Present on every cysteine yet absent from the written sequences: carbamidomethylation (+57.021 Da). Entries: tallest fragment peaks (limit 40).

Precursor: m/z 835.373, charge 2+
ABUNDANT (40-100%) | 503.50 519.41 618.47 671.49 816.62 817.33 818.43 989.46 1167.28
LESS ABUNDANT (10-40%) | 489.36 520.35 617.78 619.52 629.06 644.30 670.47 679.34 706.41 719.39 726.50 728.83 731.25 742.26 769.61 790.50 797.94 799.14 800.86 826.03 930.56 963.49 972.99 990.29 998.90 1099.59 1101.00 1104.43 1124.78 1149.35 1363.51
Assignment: MSFSLDSCAPAPVCK (confidence 99%)
Modifications: only the fixed ones | Elemental formula: C70H112N18O23S3 | Explained intensity: 35% | Stretches of unproven order: M1-S2, F3-L5, S7-C8, P10-A11, P12-V13, C14-K15
Ions assigned: 671.49 -> y6, 503.50 -> y4, 1167.28 -> b11, 989.46 -> y9, 1363.51 -> b13, 1104.43 -> y10, 726.50 -> y13(2+), 990.29 -> y9 iso1, 1149.35 -> b11-H2O, 742.26 -> y7

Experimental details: The sample material stems from Verticillium longisporum. Conditions of this sample: strain: Vl43; material: culture supernatant (exoproteome); medium: simulated xylem medium; time: 4 days in test medium after 4 days pre-culture. The protease used was trypsin. The spectra come from LTQ Orbitrap Velos, and fragmentation was by CID. Fragment m/z values are accurate only to about 0.5.